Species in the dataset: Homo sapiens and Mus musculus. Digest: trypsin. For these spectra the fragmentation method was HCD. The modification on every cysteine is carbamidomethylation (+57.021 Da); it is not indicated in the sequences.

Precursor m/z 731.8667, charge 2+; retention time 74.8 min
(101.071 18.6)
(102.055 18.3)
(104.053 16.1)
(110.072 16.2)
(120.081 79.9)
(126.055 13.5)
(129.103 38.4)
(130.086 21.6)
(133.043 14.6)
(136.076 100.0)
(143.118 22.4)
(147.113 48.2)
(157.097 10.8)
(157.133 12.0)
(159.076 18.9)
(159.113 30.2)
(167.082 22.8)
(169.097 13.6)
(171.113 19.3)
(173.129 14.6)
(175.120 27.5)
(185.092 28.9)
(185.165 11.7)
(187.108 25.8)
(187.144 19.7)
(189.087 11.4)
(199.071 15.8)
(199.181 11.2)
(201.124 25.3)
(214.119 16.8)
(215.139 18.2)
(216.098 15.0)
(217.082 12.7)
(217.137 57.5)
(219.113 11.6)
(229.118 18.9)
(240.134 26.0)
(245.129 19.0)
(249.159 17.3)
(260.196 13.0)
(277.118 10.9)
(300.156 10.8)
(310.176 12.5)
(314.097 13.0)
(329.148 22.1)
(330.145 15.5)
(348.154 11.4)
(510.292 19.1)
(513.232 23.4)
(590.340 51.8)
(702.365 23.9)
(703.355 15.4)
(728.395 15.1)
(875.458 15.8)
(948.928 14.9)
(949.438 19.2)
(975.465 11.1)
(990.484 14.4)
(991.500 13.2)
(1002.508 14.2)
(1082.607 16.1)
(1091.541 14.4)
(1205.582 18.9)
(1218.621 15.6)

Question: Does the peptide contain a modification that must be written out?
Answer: Negative.

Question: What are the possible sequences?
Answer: ASVNTDFAFSLYK
Confidence: 99%

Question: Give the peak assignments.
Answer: 120.081 is Imm-F, 129.103 is y1-H2O, 130.086 is y1-NH3, 136.076 is Imm-Y, 147.113 is y1, 159.076 is b2, 240.134 is b3-H2O, 310.176 is y2, 510.292 is y4, 728.395 is y6, 875.458 is y7, 990.484 is y8, 1091.541 is y9, 1205.582 is y10

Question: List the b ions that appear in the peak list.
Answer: b2.

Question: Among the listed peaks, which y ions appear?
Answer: y1, y2, y4, y6, y7, y8, y9 and y10.

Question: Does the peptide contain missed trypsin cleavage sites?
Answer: No missed sites.